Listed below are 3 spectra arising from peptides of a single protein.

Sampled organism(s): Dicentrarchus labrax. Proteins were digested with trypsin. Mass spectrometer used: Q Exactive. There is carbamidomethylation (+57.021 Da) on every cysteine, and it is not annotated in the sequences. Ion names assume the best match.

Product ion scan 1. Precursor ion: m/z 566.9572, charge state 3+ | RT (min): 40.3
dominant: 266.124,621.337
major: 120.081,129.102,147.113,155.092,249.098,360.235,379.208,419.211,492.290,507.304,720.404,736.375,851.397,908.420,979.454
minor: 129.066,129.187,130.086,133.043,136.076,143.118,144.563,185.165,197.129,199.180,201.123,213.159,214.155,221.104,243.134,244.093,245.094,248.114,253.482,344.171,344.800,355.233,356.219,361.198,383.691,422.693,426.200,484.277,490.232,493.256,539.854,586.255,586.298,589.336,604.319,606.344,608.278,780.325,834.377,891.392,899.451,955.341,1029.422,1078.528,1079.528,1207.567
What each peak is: 147.113 y1 +K, 360.235 y3 +GR, 507.304 y4 +F, 736.375 y6 +DN, 851.397 y7 +D, 426.200 y7++, 908.420 y8 +G, 979.454 y9 +A, 490.232 y9++, 1207.567 y11 +EV, 266.124 b2 +HQ, 379.208 b3 +I, 492.290 b4 +I, 621.337 b5 +E, 720.404 b6 +V, 129.102 y1-H2O, 130.086 y1-NH3, 834.377 y7-NH3, 891.392 y8-NH3, 248.114 b2-H2O, 249.098 b2-NH3, 361.198 b3-H2O, 129.066 internal-AG, 243.134 internal-IE, 244.093 internal-AGD, 355.233 internal-QII, 356.219 internal-IIE, 484.277 internal-QIIE, 120.081 imm F
Top hit: HQIIEVAGDDNFGRK (99%)

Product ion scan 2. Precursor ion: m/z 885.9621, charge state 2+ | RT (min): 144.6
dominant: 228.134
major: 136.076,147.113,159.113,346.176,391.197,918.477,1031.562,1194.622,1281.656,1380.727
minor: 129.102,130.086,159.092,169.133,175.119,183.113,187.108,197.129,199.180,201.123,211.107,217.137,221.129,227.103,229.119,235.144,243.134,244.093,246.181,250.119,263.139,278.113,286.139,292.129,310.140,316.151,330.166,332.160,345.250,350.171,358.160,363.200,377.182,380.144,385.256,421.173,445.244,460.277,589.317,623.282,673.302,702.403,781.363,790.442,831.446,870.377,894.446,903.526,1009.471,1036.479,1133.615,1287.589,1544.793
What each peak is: 147.113 y1 +K, 246.181 y2 +V, 345.250 y3 +V, 460.277 y4 +D, 589.317 y5 +E, 702.403 y6 +L, 831.446 y7 +E, 918.477 y8 +S, 1031.562 y9 +L, 1194.622 y10 +Y, 1281.656 y11 +S, 1380.727 y12 +V, 228.134 b2 +IN, 391.197 b3 +Y, 129.102 y1-H2O, 130.086 y1-NH3, 211.107 b2-NH3, 363.200 a3, 159.113 internal-VS-CO, 183.113 internal-LS-H2O, 187.108 internal-VS, 201.123 internal-LS, 235.144 internal-YV-CO, 243.134 internal-EL, 250.119 internal-NY-CO, 263.139 internal-YV, 278.113 internal-NY, 330.166 internal-LSE, 332.160 internal-YVS-H2O, 350.171 internal-YVS, 358.160 internal-LED, 377.182 internal-NYV, 136.076 imm Y
Top hit: INYVSYLSELEDVVK (99%)

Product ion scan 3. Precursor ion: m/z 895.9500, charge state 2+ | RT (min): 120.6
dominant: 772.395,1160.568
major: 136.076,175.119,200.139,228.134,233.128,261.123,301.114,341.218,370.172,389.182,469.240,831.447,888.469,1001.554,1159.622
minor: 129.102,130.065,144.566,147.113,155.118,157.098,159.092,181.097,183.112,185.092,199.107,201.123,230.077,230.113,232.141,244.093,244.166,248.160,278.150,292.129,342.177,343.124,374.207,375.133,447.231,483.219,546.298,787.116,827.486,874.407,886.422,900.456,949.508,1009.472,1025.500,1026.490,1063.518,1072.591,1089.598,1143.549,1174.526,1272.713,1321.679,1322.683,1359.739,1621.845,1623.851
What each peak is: 175.119 y1 +R, 831.447 y7, 888.469 y8 +G, 1001.554 y9 +I, 1072.591 y10 +A, 1159.622 y11 +S, 1272.713 y12 +L, 1359.739 y13 +S, 230.077 b2 +DN, 301.114 b3 +A, 342.177 internal-INN
Top hit: DNAMSLSAIGPINNFAR (99%)

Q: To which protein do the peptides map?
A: Rho GTPase-activating protein 1 (arhgap1, A0A8P4KTJ4).

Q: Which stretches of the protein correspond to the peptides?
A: HQIIEVAGDDNFGRK (68-82), INYVSYLSELEDVVK (184-198), DNAMSLSAIGPINNFAR (403-419).

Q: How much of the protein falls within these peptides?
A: 47 out of 430 residues (11%).